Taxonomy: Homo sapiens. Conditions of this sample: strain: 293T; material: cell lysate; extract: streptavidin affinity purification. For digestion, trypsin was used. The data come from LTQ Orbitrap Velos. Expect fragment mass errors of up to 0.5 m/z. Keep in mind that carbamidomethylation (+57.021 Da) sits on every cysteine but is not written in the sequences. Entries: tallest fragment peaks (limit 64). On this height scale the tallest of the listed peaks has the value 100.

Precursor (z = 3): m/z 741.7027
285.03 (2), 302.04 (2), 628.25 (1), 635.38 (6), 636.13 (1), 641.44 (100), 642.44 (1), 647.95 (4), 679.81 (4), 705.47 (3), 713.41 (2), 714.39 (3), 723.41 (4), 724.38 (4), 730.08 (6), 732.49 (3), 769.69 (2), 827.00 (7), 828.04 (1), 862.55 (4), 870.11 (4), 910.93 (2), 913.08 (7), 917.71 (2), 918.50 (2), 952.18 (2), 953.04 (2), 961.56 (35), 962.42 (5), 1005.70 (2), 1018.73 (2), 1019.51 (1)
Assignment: WDPTANEDPEWILVEK(+4.03)DR(+6.02) (confidence 90%)
Modifications: a SILAC label on K16 and a heavy SILAC label on R18 | Formula: C93[13C]6H141[2H]4N25O33 | Intensity explained: 73% | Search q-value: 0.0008 | Source protein: Reticulocalbin-2 (RCN2, Q14257) | Residues: 217-234 | Stretches of unproven order: N6-E7, P9-R18
Peak assignments: y16+++ = 641.44, y10++ = 647.95, y17+++ = 679.81, y11++ = 705.47, y13++ = 827.00, y14++ = 862.55, y15++ = 913.08, y16++ = 961.56